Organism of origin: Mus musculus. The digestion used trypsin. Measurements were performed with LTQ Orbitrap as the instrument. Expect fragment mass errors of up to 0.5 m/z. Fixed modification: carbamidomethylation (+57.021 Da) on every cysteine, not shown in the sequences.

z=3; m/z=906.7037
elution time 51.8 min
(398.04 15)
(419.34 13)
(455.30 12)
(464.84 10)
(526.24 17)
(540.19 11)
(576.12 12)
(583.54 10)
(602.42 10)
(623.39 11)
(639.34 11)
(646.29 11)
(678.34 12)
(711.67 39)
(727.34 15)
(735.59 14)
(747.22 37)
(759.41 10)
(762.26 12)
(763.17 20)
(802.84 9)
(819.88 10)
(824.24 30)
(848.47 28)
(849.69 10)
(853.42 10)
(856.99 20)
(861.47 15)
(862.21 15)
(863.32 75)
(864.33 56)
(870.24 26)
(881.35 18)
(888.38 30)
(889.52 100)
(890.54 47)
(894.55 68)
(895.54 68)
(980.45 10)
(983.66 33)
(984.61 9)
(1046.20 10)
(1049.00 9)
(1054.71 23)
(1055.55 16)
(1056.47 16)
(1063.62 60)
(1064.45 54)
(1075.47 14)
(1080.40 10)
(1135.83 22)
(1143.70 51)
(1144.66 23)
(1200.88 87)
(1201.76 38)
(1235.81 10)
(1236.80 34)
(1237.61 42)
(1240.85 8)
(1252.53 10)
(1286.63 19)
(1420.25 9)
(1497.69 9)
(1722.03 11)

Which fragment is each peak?
583.54 (y4), 848.47 (y6 +HQ), 1075.47 (y8 +QV), 602.42 (y9 2+ +Q), 711.67 (y11 2+ +SM), 747.22 (y12 2+ +A), 861.47 (y14 2+ +TQ), 983.66 (y16 2+ +ED), 1063.62 (y17 2+ +C), 1143.70 (y18 2+ +C), 1200.88 (y19 2+ +N), 576.12 (b5-NH3), 1080.40 (b9-H2O)

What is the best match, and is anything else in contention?
CSANCCEDTQASMQQVHQCIER[+6.0201]
Est. probability: 99%
Close rivals: none

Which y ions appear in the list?
y4, y6, y8, y9, y11, y12, y14, y16, y17, y18 and y19.

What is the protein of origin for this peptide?
Protein FAM136A (Fam136a, Q9CR98), residues 35 to 56.